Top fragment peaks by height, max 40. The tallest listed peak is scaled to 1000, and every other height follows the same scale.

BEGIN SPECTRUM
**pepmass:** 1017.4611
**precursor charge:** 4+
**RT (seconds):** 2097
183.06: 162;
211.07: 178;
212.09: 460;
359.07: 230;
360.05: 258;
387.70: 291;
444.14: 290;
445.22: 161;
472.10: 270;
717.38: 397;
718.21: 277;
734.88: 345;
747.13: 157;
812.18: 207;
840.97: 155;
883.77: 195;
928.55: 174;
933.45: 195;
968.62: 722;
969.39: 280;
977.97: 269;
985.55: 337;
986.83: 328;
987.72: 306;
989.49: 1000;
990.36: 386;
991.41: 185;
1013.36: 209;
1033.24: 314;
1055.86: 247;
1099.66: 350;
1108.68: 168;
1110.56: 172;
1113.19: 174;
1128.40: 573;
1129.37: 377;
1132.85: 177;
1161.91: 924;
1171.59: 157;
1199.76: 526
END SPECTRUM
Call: LPNFLSVVTHPFDPETYEDEIDEEETMDEEGRQR (confidence 90%)
Modified residues: none; Share of listed intensity explained: 29%
Marked peaks:
183.06: a2
211.07: b2
387.70: y6(2+)
472.10: b4
734.88: b13(2+)
933.45: y15(2+)
1033.24: y25(3+)
1055.86: y17(2+)
1099.66: y27(3+)
1108.68: b10
1132.85: y28(3+)
1161.91: y29(3+)

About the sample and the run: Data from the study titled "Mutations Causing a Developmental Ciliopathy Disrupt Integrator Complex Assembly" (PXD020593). The study covers Drosophila melanogaster and Homo sapiens. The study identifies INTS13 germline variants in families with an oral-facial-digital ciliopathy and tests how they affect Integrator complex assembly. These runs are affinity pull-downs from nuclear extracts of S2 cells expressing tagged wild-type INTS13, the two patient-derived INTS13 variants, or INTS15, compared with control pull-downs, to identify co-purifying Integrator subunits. Nuclear extracts, anti-FLAG agarose immunoprecipitation, S-Trap digestion with trypsin; nanoLC-MS/MS on C18 PepMap column, Orbitrap Fusion, positive mode top-speed DDA with ion-trap CID MS/MS, label free. Enzyme used for proteolysis: trypsin. Acquired on Orbitrap Fusion. Low-resolution MS/MS; allow 0.5 m/z on fragment masses.